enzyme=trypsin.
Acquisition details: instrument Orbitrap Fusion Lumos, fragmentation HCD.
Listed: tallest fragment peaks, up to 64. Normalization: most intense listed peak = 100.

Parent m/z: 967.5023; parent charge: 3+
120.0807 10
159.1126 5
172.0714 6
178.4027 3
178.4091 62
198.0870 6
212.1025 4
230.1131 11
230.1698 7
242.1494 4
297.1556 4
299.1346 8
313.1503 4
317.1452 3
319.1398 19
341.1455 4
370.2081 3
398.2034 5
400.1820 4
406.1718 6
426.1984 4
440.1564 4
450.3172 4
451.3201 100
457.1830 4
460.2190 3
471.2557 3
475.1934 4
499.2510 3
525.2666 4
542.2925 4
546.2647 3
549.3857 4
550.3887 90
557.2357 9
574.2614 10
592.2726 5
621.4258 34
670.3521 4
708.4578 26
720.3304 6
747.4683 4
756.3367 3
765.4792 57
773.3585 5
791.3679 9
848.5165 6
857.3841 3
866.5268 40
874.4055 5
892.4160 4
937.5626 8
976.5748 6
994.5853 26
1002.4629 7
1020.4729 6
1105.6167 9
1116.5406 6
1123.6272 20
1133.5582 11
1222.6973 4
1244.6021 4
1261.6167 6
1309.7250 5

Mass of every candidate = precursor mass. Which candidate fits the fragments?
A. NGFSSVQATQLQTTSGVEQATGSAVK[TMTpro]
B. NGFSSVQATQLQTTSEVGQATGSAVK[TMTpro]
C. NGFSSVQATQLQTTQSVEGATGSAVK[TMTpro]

Answer: C, NGFSSVQATQLQTTQSVEGATGSAVK[TMTpro].

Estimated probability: 99%
Peak assignments:
120.0807 → imm. F
172.0714 → b2
212.1025 → internal-TQ-H2O
230.1131 → internal-TQ
242.1494 → internal-QL
299.1346 → internal-TQS-H2O
317.1452 → internal-TQS
319.1398 → b3
370.2081 → internal-QLQ
406.1718 → b4
451.3201 → y1
471.2557 → internal-TQLQ
475.1934 → b5-H2O
550.3887 → y2
574.2614 → b6-H2O
592.2726 → b6
621.4258 → y3
708.4578 → y4
720.3304 → b7
747.4683 → y5-H2O
765.4792 → y5
773.3585 → b8-H2O
791.3679 → b8
848.5165 → y6-H2O
866.5268 → y6
874.4055 → b9-H2O
892.4160 → b9
937.5626 → y7
976.5748 → y8-H2O
994.5853 → y8
1002.4629 → b10-H2O
1020.4729 → b10
1105.6167 → y9-H2O
1116.5406 → b11-NH3
1123.6272 → y9
1133.5582 → b11
1222.6973 → y10
1261.6167 → b12
1309.7250 → y11